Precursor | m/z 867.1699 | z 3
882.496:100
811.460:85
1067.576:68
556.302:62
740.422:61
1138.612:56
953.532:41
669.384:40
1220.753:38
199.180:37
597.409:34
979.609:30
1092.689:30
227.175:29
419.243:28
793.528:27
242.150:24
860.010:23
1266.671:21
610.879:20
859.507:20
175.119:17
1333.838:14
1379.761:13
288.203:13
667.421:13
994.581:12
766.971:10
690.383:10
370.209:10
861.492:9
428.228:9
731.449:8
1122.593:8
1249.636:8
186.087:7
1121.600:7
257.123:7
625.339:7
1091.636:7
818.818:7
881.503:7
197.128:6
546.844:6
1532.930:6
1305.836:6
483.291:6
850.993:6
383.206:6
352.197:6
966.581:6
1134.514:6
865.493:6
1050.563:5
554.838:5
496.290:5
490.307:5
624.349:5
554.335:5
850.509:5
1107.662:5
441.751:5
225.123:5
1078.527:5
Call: LLLTRPVWLQLQANAAAALHMLR
Probability correct: 0.99
Formula: C119H199N35O28S | Monoisotopic mass: 2598.4945 Da | Precursor error: -2.5 ppm | Backbone bonds with an ion: 18 of 22 | Protein match: Ras and Rab interactor 1 (RIN1, Q13671) | Species: Homo sapiens | Neutral mass: 2598.488 Da
Peaks accounted for: y1 +R at 175.119 | y2 +L at 288.203 | y3 +M at 419.243 | y4 +H at 556.302 | y5 +L at 669.384 | y6 +A at 740.422 | y7 +A at 811.460 | y8 +A at 882.496 | y8^2 at 441.751 | y9 +A at 953.532 | y10 +N at 1067.576 | y11 +A at 1138.612 | y12 +Q at 1266.671 | y13 +L at 1379.761 | y13^2 at 690.383 | b2 +LL at 227.175 | b5 +LTR at 597.409 | b7 +PV at 793.528 | b8 +W at 979.609 | b8^2 at 490.307 | b9 +L at 1092.689 | b9^2 at 546.844 | b10 +Q at 1220.753 | b10^2 at 610.879 | b11 +L at 1333.838 | b11^2 at 667.421 | b12^2 +Q at 731.449 | b13 +A at 1532.930 | b13^2 at 766.971 | b15^2 +NA at 859.507 | y12-17 at 1249.636 | b15-18^2 at 850.509 | b15-17^2 at 850.993 | a2 at 199.180 | a11 at 1305.836 | precursor-17^3 at 861.492 | AN internal at 186.087 | PV internal at 197.128 | LQ internal at 242.150 | ANA internal at 257.123 | QLQ internal at 370.209 | PVW internal at 383.206 | WLQ internal at 428.228 | LQLQ internal at 483.291 | PVWL internal at 496.290 | PVWLQ internal at 624.349 | b15^2+i at 860.010

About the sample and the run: The sample derives from Homo sapiens. Digestion was done with trypsin. Fragmentation type: HCD.